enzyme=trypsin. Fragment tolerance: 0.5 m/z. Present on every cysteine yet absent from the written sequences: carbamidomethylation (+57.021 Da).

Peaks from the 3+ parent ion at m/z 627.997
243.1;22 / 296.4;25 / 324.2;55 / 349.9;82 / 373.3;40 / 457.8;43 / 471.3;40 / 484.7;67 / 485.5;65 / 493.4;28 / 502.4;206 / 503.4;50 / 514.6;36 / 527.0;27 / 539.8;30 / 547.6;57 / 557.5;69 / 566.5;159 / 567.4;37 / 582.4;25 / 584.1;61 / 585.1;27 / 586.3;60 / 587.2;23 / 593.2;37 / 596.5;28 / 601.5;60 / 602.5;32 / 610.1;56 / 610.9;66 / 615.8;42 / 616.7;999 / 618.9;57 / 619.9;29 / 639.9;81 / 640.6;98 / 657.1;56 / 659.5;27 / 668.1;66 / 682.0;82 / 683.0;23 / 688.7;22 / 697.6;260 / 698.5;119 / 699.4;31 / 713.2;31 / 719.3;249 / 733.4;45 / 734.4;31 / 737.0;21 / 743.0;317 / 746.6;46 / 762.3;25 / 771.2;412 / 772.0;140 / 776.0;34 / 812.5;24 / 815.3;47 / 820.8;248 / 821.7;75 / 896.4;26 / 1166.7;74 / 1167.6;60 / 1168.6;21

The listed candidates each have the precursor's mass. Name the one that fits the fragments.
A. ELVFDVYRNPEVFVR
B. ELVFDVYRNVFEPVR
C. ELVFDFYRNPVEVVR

Chosen: C (ELVFDFYRNPVEVVR). The b and y ion matches total 8 for A, 8 for B and 14 for C.

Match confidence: 0.99
Peak labels: [(243.1, "b2"), (324.2, "b3-H2O"), (349.9, "y6^2"), (373.3, "y3"), (457.8, "b7^2"), (471.3, "b4-H2O"), (502.4, "y4"), (503.4, "y4 isotope"), (566.5, "y9^2"), (586.3, "b5-H2O"), (587.2, "b5-H2O isotope"), (601.5, "y5"), (639.9, "y10^2"), (682.0, "b11-H2O^2"), (697.6, "y11^2"), (733.4, "b6-H2O"), (771.2, "y12^2"), (812.5, "y7"), (820.8, "y13^2")]